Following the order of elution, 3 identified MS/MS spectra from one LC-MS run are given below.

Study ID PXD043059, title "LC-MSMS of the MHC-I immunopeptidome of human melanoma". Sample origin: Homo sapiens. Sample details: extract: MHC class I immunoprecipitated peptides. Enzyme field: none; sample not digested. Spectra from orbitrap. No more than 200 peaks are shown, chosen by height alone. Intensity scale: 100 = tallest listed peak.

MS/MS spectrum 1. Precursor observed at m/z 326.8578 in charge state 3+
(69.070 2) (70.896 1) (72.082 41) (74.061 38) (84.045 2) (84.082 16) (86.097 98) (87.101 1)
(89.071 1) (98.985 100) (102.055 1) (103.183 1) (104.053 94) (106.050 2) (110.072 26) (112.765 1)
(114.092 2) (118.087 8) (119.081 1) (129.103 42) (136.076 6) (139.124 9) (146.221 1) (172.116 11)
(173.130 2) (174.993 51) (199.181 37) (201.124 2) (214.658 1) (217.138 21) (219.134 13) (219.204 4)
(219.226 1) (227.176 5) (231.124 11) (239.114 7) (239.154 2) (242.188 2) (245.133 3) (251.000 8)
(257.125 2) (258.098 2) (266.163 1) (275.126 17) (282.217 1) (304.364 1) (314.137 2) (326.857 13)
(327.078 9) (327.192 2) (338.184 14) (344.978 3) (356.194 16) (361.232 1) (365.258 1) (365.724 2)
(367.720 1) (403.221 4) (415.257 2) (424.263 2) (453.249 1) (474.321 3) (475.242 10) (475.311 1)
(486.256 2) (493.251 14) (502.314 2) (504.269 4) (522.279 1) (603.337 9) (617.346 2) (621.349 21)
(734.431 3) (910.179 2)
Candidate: MLIKHHTV (0.99)
Monoisotopic mass: 977.5481 Da | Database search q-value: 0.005 | Protein's organism: Homo sapiens
Matched peaks: 86.097 Imm-L/I | 104.053 Imm-M | 72.082 Imm-V | 74.061 Imm-T | 199.181 internal-LI-CO | 110.072 Imm-H | 217.138 a2+ | 621.349 y5+ | 275.126 internal-HH | 84.082 Imm-K-NH3 | 356.194 y3+ | 338.184 y3-H2O+ | 493.251 y4+ | 326.857 prec+++ | 219.134 y2+ | 475.242 y4-H2O+ | 603.337 y5-H2O+ | 118.087 y1+ | 239.114 internal-HT | 227.176 internal-LI | 403.221 internal-KHH | 504.269 internal-KHHT | 245.133 b2+ | 734.431 y6+ | 327.192 prec+++ 13C | 424.263 y7++ | 201.124 y2-H2O+ | 242.188 internal-IK | 415.257 y7-H2O++ | 266.163 internal-KH | 367.720 y6++ | 87.101 Imm-L/I 13C

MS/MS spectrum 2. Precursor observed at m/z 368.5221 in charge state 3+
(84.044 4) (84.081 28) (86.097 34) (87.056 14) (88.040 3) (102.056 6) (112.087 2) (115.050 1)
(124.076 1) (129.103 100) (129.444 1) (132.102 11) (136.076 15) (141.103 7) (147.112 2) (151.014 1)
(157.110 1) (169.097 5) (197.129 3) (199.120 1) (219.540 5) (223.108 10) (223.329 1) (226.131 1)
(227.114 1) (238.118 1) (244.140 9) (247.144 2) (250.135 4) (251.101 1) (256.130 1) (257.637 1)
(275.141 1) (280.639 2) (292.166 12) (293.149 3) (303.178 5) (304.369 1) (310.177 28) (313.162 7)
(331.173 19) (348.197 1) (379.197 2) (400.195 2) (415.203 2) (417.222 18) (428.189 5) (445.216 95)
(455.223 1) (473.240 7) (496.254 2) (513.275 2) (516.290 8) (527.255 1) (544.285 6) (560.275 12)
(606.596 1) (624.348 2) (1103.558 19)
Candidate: RSSNVSYKY (0.99)
Monoisotopic mass: 1102.5407 Da | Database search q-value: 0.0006 | Protein's organism: Homo sapiens
Matched peaks: 445.216 b4+ | 84.081 Imm-K-NH3 | 310.177 y2+ | 331.173 b3+ | 417.222 a4+ | 136.076 Imm-Y | 87.056 Imm-N | 292.166 y2-H2O+ | 560.275 y4+ | 223.108 internal-SY-CO | 244.140 b2+ | 516.290 a5+ | 473.240 y3+ | 313.162 b3-H2O+ | 544.285 b5+ | 303.178 a3+ | 428.189 b4-NH3+ | 293.149 y2-NH3+ | 112.087 Imm-R-NH3 | 379.197 internal-SYK | 280.639 y4++ | 527.255 b5-NH3+ | 227.114 b2-NH3+ | 251.101 internal-SY | 226.131 b2-H2O+

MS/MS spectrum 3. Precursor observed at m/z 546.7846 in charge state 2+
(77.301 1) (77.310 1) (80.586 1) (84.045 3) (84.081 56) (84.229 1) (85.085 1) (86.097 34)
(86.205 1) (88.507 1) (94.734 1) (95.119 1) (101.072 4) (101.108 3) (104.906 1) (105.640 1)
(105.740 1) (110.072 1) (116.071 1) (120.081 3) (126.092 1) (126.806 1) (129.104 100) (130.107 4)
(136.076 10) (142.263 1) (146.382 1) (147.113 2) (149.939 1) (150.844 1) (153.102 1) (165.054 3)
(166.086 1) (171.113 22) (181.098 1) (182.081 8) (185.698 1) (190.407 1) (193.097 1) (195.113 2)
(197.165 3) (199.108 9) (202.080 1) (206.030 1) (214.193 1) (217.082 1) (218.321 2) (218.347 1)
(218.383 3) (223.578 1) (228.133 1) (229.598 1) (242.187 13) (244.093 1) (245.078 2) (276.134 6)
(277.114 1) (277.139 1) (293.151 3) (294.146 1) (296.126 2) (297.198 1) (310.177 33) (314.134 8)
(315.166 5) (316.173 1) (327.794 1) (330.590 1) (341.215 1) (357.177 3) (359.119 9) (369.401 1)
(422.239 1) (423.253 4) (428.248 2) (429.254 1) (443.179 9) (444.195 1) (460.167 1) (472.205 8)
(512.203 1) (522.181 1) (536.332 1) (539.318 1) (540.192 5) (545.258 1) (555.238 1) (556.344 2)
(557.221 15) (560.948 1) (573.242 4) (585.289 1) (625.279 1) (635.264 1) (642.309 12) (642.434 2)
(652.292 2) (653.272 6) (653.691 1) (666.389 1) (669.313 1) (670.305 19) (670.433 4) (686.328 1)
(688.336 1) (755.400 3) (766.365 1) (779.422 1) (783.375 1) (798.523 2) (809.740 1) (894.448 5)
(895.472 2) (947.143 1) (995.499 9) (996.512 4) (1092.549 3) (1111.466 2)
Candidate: PTDENLLKY (0.99)
Monoisotopic mass: 1091.5499 Da | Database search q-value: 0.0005 | Protein's organism: Homo sapiens
Matched peaks: 84.081 Imm-K-NH3 | 86.097 Imm-L/I | 310.177 y2+ | 171.113 a2+ | 670.305 b6+ | 557.221 b5+ | 242.187 internal-LK | 642.309 a6+ | 136.076 Imm-Y | 995.499 y8+ | 199.108 b2+ | 359.119 internal-DEN | 443.179 b4+ | 182.081 y1+ | 472.205 internal-DENL | 314.134 b3+ | 653.272 b6-NH3+ | 540.192 b5-NH3+ | 894.448 y7+ | 84.045 Imm-E-H2O | 293.151 y2-NH3+ | 101.108 Imm-K | 357.177 internal-ENL | 245.078 internal-DE | 652.292 b6-H2O+ | 296.126 b3-H2O+ | 244.093 internal-EN | 460.167 internal-TDEN | 228.133 internal-NL | 181.098 b2-H2O+ | 766.365 b7-NH3+ | 217.082 internal-TD | 214.193 internal-LK-CO | 85.085 Imm-K-NH3 13C